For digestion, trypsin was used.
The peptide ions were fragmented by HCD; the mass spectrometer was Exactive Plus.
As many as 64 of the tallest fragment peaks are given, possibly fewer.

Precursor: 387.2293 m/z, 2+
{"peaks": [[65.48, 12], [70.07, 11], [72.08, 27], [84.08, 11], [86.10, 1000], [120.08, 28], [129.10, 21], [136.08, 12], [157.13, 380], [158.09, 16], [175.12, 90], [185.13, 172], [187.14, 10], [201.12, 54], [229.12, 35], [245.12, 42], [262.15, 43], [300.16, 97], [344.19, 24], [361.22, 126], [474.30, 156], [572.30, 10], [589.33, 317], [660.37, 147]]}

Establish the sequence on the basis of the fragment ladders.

With m/z 387.2293 and charge 2+, the precursor has a neutral mass of 772.444 Da.

y ions: C-terminus first, starting mass water plus a proton (19.018):
y1 175.12: +156.10 = R
y2 262.15: +87.03 = S
y3 361.22: +99.07 = V
y4 474.30: +113.08 = L/I
y5 589.33: +115.03 = D
y6 660.37: +71.04 = A
Difference between MH+ and the last y ion: 113.08 = L/I

Take a proton (1.007) as the start and read the b series from the N-terminus:
b2 185.13: +184.12 = perhaps A + L/I (order unknown)
b3 300.16: +115.03 = D

Matched to LADIVSR, 772.444 Da calc. The masses do not tell L from I, so that choice is not read from the ladders.

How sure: 99%
Ion assignments:
175.12  y1
262.15  y2
361.22  y3
474.30  y4
589.33  y5
660.37  y6
185.13  b2
300.16  b3
158.09  y1-17
245.12  y2-17
344.19  y3-17
572.30  y5-17
157.13  a2
201.12  internal DI-28
229.12  internal DI
72.08  immonium V
86.10  immonium L/I